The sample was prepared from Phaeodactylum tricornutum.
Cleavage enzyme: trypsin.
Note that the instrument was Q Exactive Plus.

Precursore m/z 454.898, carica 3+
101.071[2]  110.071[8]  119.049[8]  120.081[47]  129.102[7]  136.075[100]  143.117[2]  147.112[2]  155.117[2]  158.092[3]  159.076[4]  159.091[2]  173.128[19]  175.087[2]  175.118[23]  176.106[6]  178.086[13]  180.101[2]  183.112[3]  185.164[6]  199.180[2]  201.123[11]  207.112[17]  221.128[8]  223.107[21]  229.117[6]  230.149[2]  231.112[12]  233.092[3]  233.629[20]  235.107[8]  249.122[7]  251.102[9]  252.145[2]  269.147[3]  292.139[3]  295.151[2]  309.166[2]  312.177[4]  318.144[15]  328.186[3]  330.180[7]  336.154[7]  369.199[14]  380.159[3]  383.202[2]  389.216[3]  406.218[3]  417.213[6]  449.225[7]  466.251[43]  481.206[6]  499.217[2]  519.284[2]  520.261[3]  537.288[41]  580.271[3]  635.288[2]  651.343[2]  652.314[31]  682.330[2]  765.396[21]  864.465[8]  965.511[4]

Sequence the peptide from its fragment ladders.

The precursor m/z of 454.898 at charge 3+ translates to a neutral mass of 1361.672 Da.

y series (read from the C-terminus; start 19.018, water plus a proton):
y1 175.118: +156.100 = R
y2 312.177: +137.059 = H
y3 369.199: +57.022 = G
y4 466.251: +97.052 = P
y5 537.288: +71.037 = A
y6 652.314: +115.026 = D
y7 765.396: +113.082 = L/I
y8 864.465: +99.069 = V
y9 965.511: +101.046 = T
From the last y ion to the whole peptide (MH+): 397.17 = residues not identified by this step

In the b series, reading runs from the N-terminus and begins at a proton (1.007):
b2 251.102: +250.095 = a gap that could be S + Y
b4 499.217: +248.115 = a gap that could be F + T

From b 251.102, y 965.511 and the neutral mass: 147.07 = F

That gives (250.095 Da)FTVLDAPGHR; these steps do not settle the rest. I and L are not distinguished.

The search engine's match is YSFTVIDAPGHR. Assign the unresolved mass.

250.095 Da is YS, whose residues add up to 250.095.
Peptide mass: 1361.673 Da (calculated).

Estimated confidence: confident, 99%
Peak annotations:
110.071 imm(H)
120.081 imm(F)
136.075 imm(Y)
158.092 y1-NH3
173.128 int. TV-CO
175.118 y1
183.112 int. TV-H2O
201.123 int. TV
207.112 int. SF-CO
221.128 int. FT-CO
223.107 a2
229.117 int. ID
231.112 int. FT-H2O
233.092 b2-H2O
233.629 y4(2+)
235.107 int. SF
249.122 int. FT
251.102 b2
269.147 y5(2+)
292.139 int. PGH
295.151 y2-NH3
312.177 y2
318.144 y6-NH3(2+)
328.186 int. VID
336.154 int. SFT
369.199 y3
380.159 b3-H2O
383.202 y7(2+)
449.225 precursor-NH3(3+)
466.251 y4
481.206 b4-H2O
499.217 b4
520.261 y5-NH3
537.288 y5
580.271 b5-H2O
635.288 y6-NH3
652.314 y6
765.396 y7
864.465 y8
965.511 y9